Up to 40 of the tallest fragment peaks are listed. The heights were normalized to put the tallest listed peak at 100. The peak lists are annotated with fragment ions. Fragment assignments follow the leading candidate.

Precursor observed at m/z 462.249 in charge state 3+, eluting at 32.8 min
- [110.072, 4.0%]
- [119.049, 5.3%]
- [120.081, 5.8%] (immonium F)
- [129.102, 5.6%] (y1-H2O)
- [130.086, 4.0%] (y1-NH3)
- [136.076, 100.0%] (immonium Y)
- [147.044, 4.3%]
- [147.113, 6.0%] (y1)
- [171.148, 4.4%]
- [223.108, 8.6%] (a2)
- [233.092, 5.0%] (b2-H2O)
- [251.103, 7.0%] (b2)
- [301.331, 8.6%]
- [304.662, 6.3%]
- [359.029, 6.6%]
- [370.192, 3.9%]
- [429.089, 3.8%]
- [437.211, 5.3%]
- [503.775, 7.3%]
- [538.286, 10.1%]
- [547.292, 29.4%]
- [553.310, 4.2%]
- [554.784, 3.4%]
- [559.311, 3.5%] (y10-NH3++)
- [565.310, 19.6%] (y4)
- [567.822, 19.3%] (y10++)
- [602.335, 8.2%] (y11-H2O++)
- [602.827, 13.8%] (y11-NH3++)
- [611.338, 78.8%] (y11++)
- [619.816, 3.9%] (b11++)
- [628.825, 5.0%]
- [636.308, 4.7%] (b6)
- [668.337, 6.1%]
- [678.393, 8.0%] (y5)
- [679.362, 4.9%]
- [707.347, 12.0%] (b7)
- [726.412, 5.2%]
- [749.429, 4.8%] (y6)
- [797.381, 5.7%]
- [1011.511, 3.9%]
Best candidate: YSSRAAALFRDK (secure)
Calculated mass: 1383.7259 Da | Cleavages seen: 6 of 11 | Species: Mus musculus | Precursor neutral mass: 1383.725 Da
Likely co-fragmented peptide: YDPTIEDSYRK (3+, m/z 462.89): y4 553.31, y5 668.34, y6 797.38, y8 1011.51

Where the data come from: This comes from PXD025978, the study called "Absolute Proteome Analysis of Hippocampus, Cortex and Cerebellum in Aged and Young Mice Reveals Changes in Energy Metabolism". The sample under study is from Mus musculus. Conditions of this sample: strain: C57BL/10J; extract: SDS lysate, MED FASP LysC and trypsin digest. Peptides were produced with trypsin as the protease. Mass spectrometer: Q Exactive HF. Fragmentation method: HCD.